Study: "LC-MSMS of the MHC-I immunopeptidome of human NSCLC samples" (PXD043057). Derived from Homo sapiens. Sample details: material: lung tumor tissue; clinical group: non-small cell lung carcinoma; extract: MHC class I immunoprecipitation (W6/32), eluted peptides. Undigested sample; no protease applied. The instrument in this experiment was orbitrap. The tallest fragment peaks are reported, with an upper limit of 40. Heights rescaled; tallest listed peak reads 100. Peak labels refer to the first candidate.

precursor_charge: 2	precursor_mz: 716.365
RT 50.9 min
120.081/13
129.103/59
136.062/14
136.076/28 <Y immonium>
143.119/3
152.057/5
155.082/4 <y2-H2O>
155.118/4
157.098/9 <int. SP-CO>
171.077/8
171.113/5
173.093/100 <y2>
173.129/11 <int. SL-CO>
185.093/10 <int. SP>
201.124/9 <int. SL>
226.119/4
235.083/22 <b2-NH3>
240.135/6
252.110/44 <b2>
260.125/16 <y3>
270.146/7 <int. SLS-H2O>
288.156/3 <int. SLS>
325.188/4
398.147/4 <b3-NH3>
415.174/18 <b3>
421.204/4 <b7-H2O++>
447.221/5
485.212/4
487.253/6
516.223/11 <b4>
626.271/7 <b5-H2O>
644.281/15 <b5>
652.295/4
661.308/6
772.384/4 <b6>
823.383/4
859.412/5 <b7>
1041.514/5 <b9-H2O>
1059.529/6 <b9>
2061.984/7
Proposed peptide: NHYTQKSLSLSPG
Reliability: 99%
PTMs: none | Formula: C62H98N18O21 | Explained intensity: 68% | Bond coverage: 9 of 12 | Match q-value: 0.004 | Source protein: Immunoglobulin gamma-1 heavy chain (P0DOX5) | Location: 436-448 | Order not fixed by the main ion series: N1-H2, L8-S9, P12-G13